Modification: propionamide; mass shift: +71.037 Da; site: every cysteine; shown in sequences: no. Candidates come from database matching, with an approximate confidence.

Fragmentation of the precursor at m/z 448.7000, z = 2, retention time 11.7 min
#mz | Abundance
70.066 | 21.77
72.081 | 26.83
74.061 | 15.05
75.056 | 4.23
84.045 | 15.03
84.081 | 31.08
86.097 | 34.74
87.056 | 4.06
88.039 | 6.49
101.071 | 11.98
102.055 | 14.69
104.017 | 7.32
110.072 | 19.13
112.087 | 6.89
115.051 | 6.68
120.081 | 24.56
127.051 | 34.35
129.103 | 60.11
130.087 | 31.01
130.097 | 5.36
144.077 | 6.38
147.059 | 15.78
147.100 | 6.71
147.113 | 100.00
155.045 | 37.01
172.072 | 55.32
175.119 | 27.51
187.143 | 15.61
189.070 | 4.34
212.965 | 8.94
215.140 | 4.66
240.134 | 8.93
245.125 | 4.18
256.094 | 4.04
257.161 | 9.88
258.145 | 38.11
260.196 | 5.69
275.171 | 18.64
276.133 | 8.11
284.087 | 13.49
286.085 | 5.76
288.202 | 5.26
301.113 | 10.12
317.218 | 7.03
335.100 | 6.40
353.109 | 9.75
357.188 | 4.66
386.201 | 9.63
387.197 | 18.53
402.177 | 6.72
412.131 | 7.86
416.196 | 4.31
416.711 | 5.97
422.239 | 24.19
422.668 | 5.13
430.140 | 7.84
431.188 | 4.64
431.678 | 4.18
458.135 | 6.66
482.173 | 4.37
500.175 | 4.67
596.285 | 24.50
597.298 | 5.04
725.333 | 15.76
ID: GNECFQK
Confidence: almost certain, 99%
Alternatives: none
Modified residues: only the fixed ones; Formula: C37H57N11O13S; Bonds covered: 5 of 6; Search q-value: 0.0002; Neutral mass: 895.385 Da; Order taken from the database: G1-N2
Explained peaks:
84.045	immonium E-H2O
84.081	immonium K-NH3
87.056	immonium N
101.071	immonium Q
102.055	immonium E
120.081	immonium F
129.103	y1-H2O
130.087	y1-NH3
144.077	a2
147.113	y1
155.045	b2-NH3
172.072	b2
257.161	y2-H2O
258.145	y2-NH3
275.171	y2
276.133	int FQ
284.087	b3-NH3
301.113	b3
422.239	y3
458.135	b4-NH3
596.285	y4
725.333	y5

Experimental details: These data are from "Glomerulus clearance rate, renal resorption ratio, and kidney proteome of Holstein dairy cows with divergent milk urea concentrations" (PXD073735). Organism(s): Bos taurus. Protein digestion was performed with trypsin. What were the spectra measured on? Q Exactive HF.